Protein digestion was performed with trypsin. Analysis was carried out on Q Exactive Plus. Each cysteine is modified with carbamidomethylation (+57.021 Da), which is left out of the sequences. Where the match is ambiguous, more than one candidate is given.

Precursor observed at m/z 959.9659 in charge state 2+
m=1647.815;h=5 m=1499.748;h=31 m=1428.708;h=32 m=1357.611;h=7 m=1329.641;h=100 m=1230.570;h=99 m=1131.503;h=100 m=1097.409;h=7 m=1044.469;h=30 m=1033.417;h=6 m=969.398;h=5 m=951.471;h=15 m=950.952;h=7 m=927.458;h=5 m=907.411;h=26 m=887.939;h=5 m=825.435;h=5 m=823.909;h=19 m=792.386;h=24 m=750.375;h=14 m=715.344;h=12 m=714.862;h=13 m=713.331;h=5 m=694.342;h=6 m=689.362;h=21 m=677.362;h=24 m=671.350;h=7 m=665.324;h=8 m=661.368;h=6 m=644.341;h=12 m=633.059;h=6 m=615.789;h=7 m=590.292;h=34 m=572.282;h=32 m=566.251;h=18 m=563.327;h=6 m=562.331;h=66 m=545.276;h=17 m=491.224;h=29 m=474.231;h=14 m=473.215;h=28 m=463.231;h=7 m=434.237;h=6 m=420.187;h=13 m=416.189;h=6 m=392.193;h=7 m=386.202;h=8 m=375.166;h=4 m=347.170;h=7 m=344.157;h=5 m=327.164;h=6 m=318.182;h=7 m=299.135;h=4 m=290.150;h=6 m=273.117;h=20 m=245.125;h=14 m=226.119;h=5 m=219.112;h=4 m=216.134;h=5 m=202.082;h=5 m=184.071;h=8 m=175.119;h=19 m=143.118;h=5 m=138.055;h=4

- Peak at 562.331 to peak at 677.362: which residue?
  gap=115.031; residue=aspartate (D); residue mass=115.027

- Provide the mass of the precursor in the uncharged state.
  1917.917 Da, where the mass equals 2 times (m/z − 1.00728).

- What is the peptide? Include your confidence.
  * GSGAFAVVVSHDDDKGTTR [99%]

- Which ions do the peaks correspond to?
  [(1329.641, "y12"), (1131.503, "y10"), (1230.570, "y11"), (562.331, "y5"), (590.292, "b7"), (1428.708, "y13"), (572.282, "b7-18"), (1499.748, "y14"), (1044.469, "y9"), (491.224, "b6"), (473.215, "b6-18"), (907.411, "y8"), (677.362, "y6"), (792.386, "y7"), (689.362, "b8"), (273.117, "b4"), (175.119, "y1"), (823.909, "y15(2+)"), (566.251, "y10(2+)"), (750.375, "y14(2+)"), (245.125, "a4"), (714.862, "y13(2+)"), (420.187, "b5"), (665.324, "y12(2+)"), (184.071, "b3-18"), (392.193, "a5"), (1357.611, "b14"), (318.182, "FAV internal"), (463.231, "a6"), (950.952, "precursor-18(2+)"), (347.170, "GAFA internal"), (615.789, "y11(2+)"), (671.350, "b8-18"), (434.237, "y4"), (661.368, "a8"), (290.150, "AFA internal"), (887.939, "y17(2+)"), (202.082, "b3"), (219.112, "AF internal")]

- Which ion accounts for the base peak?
  m/z 1329.641 represents y12, namely the last 12 residues (VVSHDDDKGTTR), charge 1+.

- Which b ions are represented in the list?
  b3, b4, b5, b6, b7, b8 and b14.

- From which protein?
  60S ribosomal protein L8 (PTTT1_LOCUS7106, A0A8J9X1P9), residues 123 to 141.